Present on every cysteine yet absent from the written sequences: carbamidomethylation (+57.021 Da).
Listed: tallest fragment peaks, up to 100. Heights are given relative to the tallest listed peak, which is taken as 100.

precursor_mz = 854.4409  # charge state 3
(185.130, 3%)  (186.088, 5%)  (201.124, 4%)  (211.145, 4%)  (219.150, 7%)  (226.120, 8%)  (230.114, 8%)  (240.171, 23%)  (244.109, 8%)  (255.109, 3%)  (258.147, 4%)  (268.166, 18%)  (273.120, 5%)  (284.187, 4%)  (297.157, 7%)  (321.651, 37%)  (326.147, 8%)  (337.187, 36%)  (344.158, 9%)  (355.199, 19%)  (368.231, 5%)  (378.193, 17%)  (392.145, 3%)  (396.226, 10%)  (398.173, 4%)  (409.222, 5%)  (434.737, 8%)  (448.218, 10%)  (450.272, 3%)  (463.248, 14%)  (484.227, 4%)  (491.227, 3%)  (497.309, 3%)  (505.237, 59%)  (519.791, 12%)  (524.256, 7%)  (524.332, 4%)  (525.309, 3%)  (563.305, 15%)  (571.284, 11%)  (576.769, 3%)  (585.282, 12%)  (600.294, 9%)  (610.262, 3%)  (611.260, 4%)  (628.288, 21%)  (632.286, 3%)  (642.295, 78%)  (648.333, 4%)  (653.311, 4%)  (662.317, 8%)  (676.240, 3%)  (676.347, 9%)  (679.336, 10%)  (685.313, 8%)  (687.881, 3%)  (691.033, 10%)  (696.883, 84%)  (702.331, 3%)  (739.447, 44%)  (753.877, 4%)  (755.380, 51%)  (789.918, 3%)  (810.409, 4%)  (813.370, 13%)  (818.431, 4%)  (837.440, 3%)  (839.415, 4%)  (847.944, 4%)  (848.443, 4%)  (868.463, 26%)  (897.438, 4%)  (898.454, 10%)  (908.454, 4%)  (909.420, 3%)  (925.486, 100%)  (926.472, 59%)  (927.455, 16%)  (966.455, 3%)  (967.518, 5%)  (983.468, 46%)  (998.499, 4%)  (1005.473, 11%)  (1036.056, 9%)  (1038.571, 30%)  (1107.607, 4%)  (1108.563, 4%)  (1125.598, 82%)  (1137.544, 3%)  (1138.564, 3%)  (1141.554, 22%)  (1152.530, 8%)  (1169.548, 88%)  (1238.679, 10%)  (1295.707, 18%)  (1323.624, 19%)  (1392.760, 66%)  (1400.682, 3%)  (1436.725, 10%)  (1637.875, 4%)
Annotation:
925.486: y9
1169.548: b11
696.883: y14(2+)
1125.598: y11
642.295: y6
1392.760: y14
505.237: y5
755.380: y7
983.468: b10
321.651: y6(2+)
1038.571: y10
868.463: y8
1141.554: a11
628.288: b6
1323.624: b13
355.199: int PGIS
1295.707: y13
268.166: int PGI
378.193: y7(2+)
563.305: y11(2+)
463.248: y9(2+)
813.370: b8
519.791: y10(2+)
585.282: b11(2+)
1436.725: b14
1238.679: y12
448.218: y4
344.158: b4
1036.056: y20(2+)
685.313: b7
244.109: int GW
326.147: b4-H2O
434.737: y8(2+)
662.317: b13(2+)
1152.530: b11-NH3
186.088: int GQ
273.120: b3
967.518: y19(2+)
810.409: b16-NH3(2+)
848.443: parent-H2O(3+)
818.431: y16(2+)
611.260: b6-NH3
258.147: int GIS
1108.563: y11-NH3
1107.607: y11-H2O
653.311: b13-H2O(2+)
201.124: int IS
909.420: b9-NH3
687.881: y14-H2O(2+)
966.455: b10-NH3
789.918: y15(2+)
576.769: b11-NH3(2+)
255.109: b3-H2O
491.227: b5
Plausible peptides:
  GNTAFHGQIGWPGISLGLLHGGSER, very high
Modified residues: none
Error: +2.9 ppm
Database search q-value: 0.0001
Protein: Outer membrane protein beta-barrel domain-containing protein (MXAN_5716, Q1D0G9)
Location: 62-86
Precursor neutral mass: 2560.301 Da
Stretches of unproven order: G1-T3, G22-R25

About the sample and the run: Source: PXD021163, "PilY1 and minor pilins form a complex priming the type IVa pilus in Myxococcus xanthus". The specimen is from Myxococcus xanthus DK 1622. Recorded for this sample: strain: DK1622 derivative. Protein digestion was performed with trypsin. Data were collected on Q Exactive.